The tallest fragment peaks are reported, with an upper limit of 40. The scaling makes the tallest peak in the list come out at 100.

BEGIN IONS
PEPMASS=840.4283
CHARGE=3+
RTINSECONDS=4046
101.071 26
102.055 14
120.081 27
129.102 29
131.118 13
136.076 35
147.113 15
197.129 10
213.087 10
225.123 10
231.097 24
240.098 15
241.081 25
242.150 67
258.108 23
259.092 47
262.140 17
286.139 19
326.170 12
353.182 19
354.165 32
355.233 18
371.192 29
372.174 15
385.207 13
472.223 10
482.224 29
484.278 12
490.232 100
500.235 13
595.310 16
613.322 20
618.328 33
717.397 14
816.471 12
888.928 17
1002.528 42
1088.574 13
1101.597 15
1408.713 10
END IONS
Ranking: {"EELQLLQEQGSYVGEVVKPMDK": "99%"}
Modified residues: none
Formula: C110H179N27O38S
Calculated mass: 2518.2625 Da
Precursor mass error: +0.2 ppm
Explained intensity: 90%
Backbone bonds with an ion: 13 of 21
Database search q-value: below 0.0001
Protein match: 26S proteasome regulatory subunit 8 (Rpt6, O18413)
Position in protein: 60-81
Taxon: Drosophila melanogaster
Measured neutral mass: 2518.263 Da
Order not fixed by the main ion series: L6-Q9, G10-Y12, G14-E15, P19-M20
Explained peaks:
  101.071 immonium Q
  102.055 a1
  129.102 y1-H2O
  136.076 immonium Y
  147.113 y1
  231.097 a2
  240.098 int. QE-H2O
  241.081 b2-H2O
  242.150 int. LQ
  258.108 int. QE
  259.092 b2
  262.140 y2
  286.139 int. VGE
  353.182 int. ELQ-H2O
  354.165 b3-H2O
  355.233 int. LQL
  371.192 int. ELQ
  372.174 b3
  385.207 int. VGEV
  472.223 y4-H2O
  482.224 b4-H2O
  484.278 int. ELQL
  490.232 y4
  500.235 b4
  595.310 b5-H2O
  613.322 b5
  618.328 y5
  717.397 y6
  816.471 y7
  888.928 y16-NH3++
  1002.528 y9
  1101.597 y10
  1408.713 y13

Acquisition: Material from Drosophila melanogaster was analysed. Protease: trypsin. Data were collected with HCD fragmentation on Q Exactive.